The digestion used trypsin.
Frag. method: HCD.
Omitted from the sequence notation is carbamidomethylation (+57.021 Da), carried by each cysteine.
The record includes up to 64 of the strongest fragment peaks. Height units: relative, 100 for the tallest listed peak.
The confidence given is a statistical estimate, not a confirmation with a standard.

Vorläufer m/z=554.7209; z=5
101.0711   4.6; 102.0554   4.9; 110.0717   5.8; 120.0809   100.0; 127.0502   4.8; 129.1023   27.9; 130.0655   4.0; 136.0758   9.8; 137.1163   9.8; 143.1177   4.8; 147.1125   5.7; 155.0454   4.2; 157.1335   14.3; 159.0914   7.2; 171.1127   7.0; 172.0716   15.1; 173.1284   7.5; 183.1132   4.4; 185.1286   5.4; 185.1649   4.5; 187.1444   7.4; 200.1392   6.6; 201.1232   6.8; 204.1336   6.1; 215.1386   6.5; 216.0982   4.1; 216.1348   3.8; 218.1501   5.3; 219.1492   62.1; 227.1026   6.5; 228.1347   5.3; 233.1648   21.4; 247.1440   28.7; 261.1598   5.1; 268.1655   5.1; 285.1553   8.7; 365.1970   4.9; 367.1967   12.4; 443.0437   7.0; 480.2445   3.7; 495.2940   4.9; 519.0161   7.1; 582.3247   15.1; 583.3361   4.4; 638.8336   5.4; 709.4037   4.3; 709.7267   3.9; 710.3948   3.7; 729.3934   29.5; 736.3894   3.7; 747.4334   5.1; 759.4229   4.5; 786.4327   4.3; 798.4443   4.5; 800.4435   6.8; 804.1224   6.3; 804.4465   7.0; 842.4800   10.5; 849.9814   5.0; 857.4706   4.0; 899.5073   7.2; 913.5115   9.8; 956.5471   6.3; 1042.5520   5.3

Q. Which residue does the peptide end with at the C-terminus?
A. K, lysine.

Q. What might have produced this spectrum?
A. VFIGNLNTLVVKKSDVEAIFSKYGK (prob. 90%)

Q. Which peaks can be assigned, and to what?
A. 147.11 [y1]; 204.13 [y2]; 367.20 [y3]; 495.29 [y4]; 582.32 [y5]; 729.39 [y6]; 365.20 [y6++]; 842.48 [y7]; 913.51 [y8]; 1042.55 [y9]; 736.39 [y13++]; 800.44 [y14++]; 849.98 [y15++]; 899.51 [y16++]; 709.40 [y19+++]; 804.12 [y22+++]; 247.14 [b2]; 129.10 [y1-H2O]; 219.15 [a2]; 143.12 [IG-CO internal]; 157.13 [AI-CO internal]; 171.11 [IG internal]; 172.07 [GN internal]; 185.13 [AI internal]; 187.14 [TL-CO internal]; 200.14 [NL-CO internal]; 215.14 [TL internal]; 216.10 [NT internal]; 216.13 [KS internal]; 228.13 [NL internal]; 233.16 [FI-CO internal]; 261.16 [FI internal]; 285.16 [IGN internal]; 102.06 [immonium E]; 120.08 [immonium F]; 136.08 [immonium Y]

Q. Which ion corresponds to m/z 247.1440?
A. That's b2 at m/z 247.1440, in other words the first 2 residues (VF), charge 1+.